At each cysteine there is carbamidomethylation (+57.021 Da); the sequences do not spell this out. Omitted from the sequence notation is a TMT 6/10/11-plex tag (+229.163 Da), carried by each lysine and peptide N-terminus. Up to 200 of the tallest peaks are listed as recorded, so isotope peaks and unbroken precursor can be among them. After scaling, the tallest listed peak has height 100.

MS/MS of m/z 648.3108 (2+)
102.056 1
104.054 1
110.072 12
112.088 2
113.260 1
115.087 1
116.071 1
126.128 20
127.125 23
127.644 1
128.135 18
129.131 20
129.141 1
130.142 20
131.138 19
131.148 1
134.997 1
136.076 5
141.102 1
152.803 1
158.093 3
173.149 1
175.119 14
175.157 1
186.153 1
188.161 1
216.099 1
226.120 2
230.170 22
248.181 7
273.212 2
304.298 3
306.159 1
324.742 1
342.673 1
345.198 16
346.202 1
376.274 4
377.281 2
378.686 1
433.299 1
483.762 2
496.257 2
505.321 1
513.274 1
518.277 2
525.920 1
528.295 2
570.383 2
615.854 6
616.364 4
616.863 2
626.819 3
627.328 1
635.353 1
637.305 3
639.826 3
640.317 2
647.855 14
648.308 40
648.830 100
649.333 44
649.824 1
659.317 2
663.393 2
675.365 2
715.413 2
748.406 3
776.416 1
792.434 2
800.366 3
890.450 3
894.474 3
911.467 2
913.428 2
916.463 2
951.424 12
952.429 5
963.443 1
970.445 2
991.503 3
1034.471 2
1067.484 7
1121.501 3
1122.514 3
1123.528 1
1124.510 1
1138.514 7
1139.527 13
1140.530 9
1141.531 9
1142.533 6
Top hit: N(deam)YEYYASR (confident, 99%)
Modifications: deamidation on N1
Formula: C56[13C]4H83N12[15N]O19
Theoretical neutral mass: 1294.6033 Da
Mass error: +2.9 ppm
Protein match: 3'(2'),5'-bisphosphate nucleotidase 1 (Bpnt1, Q9Z1N4)
Position in protein: 290-297
Species: Rattus norvegicus
Order not fixed by the main ion series: Y2-E3, Y5-A6
Annotated peaks: 175.119 (y1), 496.257 (y4), 659.317 (y5), 951.424 (y7), 345.198 (b1), 637.305 (b3), 800.366 (b4), 1034.471 (b6), 1121.501 (b7), 158.093 (y1-NH3), 648.308 (p^2), 102.056 (imm(E)), 112.088 (imm(R-NH3)), 136.076 (imm(Y)), 230.170 (cleaved tag), 126.128 (reporter), 127.125 (reporter), 128.135 (reporter), 129.131 (reporter), 129.141 (reporter), 130.142 (reporter), 131.138 (reporter), 131.148 (reporter), 346.202 (b1 iso1), 952.429 (y7 iso1), 1122.514 (b7 iso1)

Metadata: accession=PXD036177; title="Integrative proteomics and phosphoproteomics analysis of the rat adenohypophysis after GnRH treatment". Material from Rattus norvegicus was analysed. The sample: material: adenohypophysis; multiplexed conditions: negative control and GnRH (gonadorelin) treated. Digestion of the proteins employed trypsin. The spectra come from Q Exactive HF, and fragmentation was by HCD.